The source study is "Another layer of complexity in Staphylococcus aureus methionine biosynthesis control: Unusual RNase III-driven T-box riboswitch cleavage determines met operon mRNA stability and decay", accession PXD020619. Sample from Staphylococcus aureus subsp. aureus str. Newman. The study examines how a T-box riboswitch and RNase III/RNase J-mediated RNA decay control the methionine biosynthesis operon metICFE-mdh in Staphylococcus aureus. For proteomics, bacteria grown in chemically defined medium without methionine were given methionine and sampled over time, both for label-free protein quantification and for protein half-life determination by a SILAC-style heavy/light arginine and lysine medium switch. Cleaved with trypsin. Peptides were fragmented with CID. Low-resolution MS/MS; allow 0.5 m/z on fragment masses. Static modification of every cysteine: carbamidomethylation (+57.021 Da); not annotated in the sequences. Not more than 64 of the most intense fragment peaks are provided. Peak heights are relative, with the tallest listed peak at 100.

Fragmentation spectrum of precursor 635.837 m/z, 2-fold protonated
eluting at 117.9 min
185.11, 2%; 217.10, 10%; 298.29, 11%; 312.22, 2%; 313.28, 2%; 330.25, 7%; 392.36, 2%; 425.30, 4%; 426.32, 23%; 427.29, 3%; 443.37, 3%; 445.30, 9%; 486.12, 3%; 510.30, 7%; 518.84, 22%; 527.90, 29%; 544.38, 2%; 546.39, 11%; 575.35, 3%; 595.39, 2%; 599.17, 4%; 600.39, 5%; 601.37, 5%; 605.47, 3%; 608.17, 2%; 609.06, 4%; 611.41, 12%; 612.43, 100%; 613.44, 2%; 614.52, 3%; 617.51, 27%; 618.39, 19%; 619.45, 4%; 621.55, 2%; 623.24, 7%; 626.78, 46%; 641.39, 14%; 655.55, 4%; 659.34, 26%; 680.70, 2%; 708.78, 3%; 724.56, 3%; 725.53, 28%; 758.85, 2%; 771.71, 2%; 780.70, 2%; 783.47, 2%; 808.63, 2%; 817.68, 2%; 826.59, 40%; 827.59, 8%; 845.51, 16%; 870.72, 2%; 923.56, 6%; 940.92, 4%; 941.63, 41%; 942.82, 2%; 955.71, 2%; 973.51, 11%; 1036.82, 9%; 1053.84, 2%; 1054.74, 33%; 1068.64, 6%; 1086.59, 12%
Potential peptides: {"SELDTLWQLR[Label:13C(6)15N(4)]": "very strong, 99%"}
PTMs: a heavy SILAC label on R10
Chemical formula: C50[13C]6H89N11[15N]4O18
Calculated mass: 1269.6593 Da
Explained intensity: 76%
Backbone bonds with an ion: 8 of 9
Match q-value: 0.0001
Measured neutral mass: 1269.659 Da
Residues whose order the peaks leave open: S1-E2
Ion assignments:
* 185.11 = y1
* 217.10 = b2
* 298.29 = y2
* 312.22 = b3-H2O
* 330.25 = b3
* 426.32 = y3
* 445.30 = b4
* 518.84 = y8-H2O²⁺
* 527.90 = y8²⁺
* 546.39 = b5
* 595.39 = y4-NH3
* 612.43 = y4
* 613.44 = y4 iso1
* 626.78 = precursor-H2O²⁺
* 641.39 = b6-H2O
* 659.34 = b6
* 725.53 = y5
* 808.63 = y6-H2O
* 826.59 = y6
* 827.59 = y6 iso1
* 845.51 = b7
* 923.56 = y7-H2O
* 941.63 = y7
* 942.82 = y7 iso1
* 973.51 = b8
* 1054.74 = y8
* 1068.64 = b9-H2O
* 1086.59 = b9